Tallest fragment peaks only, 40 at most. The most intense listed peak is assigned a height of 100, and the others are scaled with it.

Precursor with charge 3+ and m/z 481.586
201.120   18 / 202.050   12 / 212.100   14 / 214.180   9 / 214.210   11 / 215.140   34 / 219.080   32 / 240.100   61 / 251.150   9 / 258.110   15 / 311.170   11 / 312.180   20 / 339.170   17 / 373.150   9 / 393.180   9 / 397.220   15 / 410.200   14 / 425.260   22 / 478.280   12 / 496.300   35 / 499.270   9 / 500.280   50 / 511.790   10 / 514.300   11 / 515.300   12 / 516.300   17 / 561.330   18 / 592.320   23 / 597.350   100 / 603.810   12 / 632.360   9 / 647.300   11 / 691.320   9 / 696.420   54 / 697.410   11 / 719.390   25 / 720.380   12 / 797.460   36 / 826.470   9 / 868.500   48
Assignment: EQVAM[Oxidation]ATVTALHR
Match confidence: 99%
Not ruled out: none
PTMs: oxidation on M5
Elemental formula: C60H103N19O20S
Monoisotopic mass: 1441.7347 Da
Intensity explained: 55%
Bond coverage: 8 of 12
From protein: Fructose-bisphosphate aldolase B (Aldob, P00884)
Location: 247-259
Organism: Rattus norvegicus
Neutral mass: 1441.736 Da
Residues whose order the peaks leave open: E1-Q2, V3-M5, H12-R13
Peak labels:
312.180 y2
425.260 y3
496.300 y4
597.350 y5
696.420 y6
797.460 y7
868.500 y8
258.110 b2
499.270 y9-18^2+
240.100 b2-18
339.170 b3-18
410.200 b4-18
219.080 internal-AM[Oxidation]
251.150 internal-LH

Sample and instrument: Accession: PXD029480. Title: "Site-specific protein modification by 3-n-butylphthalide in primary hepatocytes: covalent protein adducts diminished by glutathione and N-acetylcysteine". Sampled organism(s): Rattus norvegicus. Protein cleavage by trypsin. MS used: Q Exactive HF-X.